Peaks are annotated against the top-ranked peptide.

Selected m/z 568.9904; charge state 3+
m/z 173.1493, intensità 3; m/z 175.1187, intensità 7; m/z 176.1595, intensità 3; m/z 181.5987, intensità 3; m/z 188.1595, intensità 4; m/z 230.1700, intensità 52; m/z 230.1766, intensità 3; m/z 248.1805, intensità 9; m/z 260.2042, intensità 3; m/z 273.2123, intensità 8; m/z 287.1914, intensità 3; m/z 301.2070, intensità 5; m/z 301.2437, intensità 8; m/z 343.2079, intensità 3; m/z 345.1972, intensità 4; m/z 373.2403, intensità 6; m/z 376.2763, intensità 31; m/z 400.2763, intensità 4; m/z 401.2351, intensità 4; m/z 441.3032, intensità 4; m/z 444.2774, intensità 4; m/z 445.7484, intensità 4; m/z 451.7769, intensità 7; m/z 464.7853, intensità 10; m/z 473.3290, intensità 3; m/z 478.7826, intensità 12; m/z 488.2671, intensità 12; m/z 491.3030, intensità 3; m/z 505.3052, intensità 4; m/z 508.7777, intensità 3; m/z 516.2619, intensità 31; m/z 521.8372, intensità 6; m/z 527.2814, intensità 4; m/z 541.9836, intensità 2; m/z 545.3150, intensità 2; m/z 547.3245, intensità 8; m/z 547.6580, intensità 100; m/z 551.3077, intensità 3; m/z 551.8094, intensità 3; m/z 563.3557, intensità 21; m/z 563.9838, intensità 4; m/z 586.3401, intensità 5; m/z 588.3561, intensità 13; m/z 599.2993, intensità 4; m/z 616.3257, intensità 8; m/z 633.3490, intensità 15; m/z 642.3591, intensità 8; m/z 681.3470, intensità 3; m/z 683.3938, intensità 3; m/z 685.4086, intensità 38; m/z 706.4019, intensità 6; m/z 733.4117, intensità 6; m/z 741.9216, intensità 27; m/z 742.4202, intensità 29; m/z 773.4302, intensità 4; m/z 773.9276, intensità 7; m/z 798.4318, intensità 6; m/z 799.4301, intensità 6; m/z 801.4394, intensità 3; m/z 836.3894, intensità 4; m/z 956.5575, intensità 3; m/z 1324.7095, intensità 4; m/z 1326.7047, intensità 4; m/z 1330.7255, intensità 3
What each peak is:
376.2763: y1
491.3030: y2
588.3561: y3
685.4086: y4
343.2079: y4++
521.8372: y5++
287.1914: b1
401.2351: b2
516.2619: b3
599.2993: b4-CH4SO
956.5575: b5-CH4SO
373.2403: a2
488.2671: a3
547.6580: precursor-CH4SO+++
230.1700: intact tag
Suggested sequence: [TMT6plex]-GNDM[Oxidation]K[TMT6plex]PPDK[TMT6plex] [99%]
Modified residues: a TMT 6/10/11-plex tag on the N-terminus, oxidation on M4, a TMT 6/10/11-plex tag on K5 and a TMT 6/10/11-plex tag on K9
Calculated monoisotopic mass: 1703.9485 Da
Precursor error: +0.5 ppm
Explained intensity: 50%
Bonds covered: 8 of 8
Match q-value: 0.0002
Protein: G protein-regulated inducer of neurite outgrowth 1 (Gprin1, A0A8I6AJM0)
Protein positions: 224-232
Precursor neutral mass: 1703.949 Da
Stretches of unproven order: none

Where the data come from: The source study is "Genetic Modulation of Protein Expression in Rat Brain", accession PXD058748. Species: Rattus norvegicus. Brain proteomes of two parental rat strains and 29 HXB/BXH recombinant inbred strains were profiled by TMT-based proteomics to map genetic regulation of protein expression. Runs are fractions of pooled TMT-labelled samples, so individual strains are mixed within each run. Protein cleavage by trypsin. The instrument was Orbitrap Fusion, and the fragmentation method was HCD.